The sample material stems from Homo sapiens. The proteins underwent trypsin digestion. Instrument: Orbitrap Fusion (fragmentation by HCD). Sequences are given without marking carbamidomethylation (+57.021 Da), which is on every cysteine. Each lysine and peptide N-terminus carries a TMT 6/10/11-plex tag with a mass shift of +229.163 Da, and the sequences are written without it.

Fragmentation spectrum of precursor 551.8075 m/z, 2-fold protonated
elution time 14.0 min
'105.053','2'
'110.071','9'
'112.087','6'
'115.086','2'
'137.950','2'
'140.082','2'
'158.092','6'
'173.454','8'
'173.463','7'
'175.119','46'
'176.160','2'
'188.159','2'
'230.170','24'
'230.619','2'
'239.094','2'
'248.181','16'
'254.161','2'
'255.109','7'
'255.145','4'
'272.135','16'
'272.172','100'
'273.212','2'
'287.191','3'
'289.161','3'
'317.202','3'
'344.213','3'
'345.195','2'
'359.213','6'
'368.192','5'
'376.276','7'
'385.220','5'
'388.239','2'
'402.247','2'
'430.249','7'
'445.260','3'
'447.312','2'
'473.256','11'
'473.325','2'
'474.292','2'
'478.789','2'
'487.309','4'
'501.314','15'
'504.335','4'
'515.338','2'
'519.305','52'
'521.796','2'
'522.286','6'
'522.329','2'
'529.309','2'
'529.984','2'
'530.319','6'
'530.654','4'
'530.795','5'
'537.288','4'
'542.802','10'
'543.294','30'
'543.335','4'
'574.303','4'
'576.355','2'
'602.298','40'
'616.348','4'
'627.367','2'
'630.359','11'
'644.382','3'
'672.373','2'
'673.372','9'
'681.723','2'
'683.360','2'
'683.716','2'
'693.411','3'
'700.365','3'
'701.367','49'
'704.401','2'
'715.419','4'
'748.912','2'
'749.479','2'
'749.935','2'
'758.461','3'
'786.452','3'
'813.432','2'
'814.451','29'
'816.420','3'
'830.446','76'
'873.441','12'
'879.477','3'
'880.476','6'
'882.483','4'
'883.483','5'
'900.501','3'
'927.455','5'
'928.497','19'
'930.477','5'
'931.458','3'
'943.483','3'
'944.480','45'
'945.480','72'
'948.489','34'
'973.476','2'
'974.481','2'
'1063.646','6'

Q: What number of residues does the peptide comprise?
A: Residues: 8.

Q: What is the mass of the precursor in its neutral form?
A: With 1.00728 as the proton mass, (m/z − 1.00728) × 2 = 1101.600 Da.

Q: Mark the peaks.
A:
* 175.119 = y1+
* 289.161 = y2+
* 402.247 = y3+
* 501.314 = y4+
* 630.359 = y5+
* 816.420 = y7+
* 287.191 = b1+
* 344.213 = b2+
* 473.256 = b3+
* 602.298 = b4+
* 701.367 = b5+
* 814.451 = b6+
* 928.497 = b7+
* 158.092 = y1-NH3+
* 272.135 = y2-NH3+
* 385.220 = y3-NH3+
* 683.360 = b5-H2O+
* 445.260 = a3+
* 574.303 = a4+
* 673.372 = a5+
* 786.452 = a6+
* 900.501 = a7+
* 542.802 = parent-H2O++
* 543.294 = parent-NH3++
* 112.087 = imm. R-NH3
* 230.170 = cleaved tag

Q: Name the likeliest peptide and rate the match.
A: GGEEVLNR, 99%